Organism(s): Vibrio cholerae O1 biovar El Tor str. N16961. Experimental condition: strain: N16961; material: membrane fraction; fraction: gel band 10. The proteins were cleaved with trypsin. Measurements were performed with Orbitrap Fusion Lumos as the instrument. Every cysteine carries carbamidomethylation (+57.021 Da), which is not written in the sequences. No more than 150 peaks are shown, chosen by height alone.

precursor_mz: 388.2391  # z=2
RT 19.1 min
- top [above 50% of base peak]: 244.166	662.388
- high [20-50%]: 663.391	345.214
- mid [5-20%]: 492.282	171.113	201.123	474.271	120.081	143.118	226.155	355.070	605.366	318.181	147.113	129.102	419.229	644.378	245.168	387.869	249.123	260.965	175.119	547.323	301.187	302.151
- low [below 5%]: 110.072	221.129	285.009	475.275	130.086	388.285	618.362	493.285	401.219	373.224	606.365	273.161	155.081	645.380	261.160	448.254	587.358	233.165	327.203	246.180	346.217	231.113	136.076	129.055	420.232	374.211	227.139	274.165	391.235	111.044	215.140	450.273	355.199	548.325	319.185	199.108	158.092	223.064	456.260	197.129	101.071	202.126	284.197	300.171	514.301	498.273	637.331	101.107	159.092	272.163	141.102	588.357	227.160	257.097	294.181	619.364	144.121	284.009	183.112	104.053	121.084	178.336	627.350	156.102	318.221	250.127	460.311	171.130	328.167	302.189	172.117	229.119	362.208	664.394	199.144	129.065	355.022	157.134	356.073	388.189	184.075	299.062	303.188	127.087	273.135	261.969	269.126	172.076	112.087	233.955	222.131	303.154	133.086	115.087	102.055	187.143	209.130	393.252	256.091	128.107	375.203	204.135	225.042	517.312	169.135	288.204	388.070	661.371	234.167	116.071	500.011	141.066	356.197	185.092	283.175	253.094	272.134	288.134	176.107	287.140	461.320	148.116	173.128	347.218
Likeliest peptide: LGIFTPK, probability 99%
Elemental formula: C38H62N8O9 | Calculated monoisotopic mass: 774.4640 Da | Precursor mass error: -0.4 ppm | Share of listed intensity explained: 71% | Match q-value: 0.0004 | Protein match: Elongation factor 4 (lepA, Q9KPB0) | Taxon: Vibrio cholerae | Observed mass: 774.464 Da
Assignments: y1 (147.113), y2 (244.166), y3 (345.214), y4 (492.282), y5 (605.366), y5(2+) (303.188), y6 (662.388), b2 (171.113), b3 (284.197), y1-H2O (129.102), y1-NH3 (130.086), y2-H2O (226.155), y2-NH3 (227.139), y3-H2O (327.203), y4-H2O (474.271), y5-H2O (587.358), y5-H2O(2+) (294.181), y6-H2O (644.378), b5-H2O (514.301), a2 (143.118), int. TP (199.108), int. FT-CO (221.129), int. FT-H2O (231.113), int. IF-CO (233.165), int. FT (249.123), int. IF (261.160), int. GIF (318.181), int. IFT (362.208), int. GIFT (419.229), imm K (101.107), imm F (120.081), imm F M+1 (121.084), a2 M+1 (144.121), y1 M+1 (148.116), b2 M+1 (172.117), int. FT-CO M+1 (222.131), y2-H2O M+1 (227.160), int. IF-CO M+1 (234.167), y2 M+1 (245.168), int. FT M+1 (250.127), int. GIF M+1 (319.185), y3 M+1 (346.217), y3 M+2 (347.218), int. GIFT M+1 (420.232), y4-H2O M+1 (475.275), y4 M+1 (493.285), y5-H2O M+1 (588.357), y5 M+1 (606.365), y6-H2O M+1 (645.380), y6 M+1 (663.391), y6 M+2 (664.394)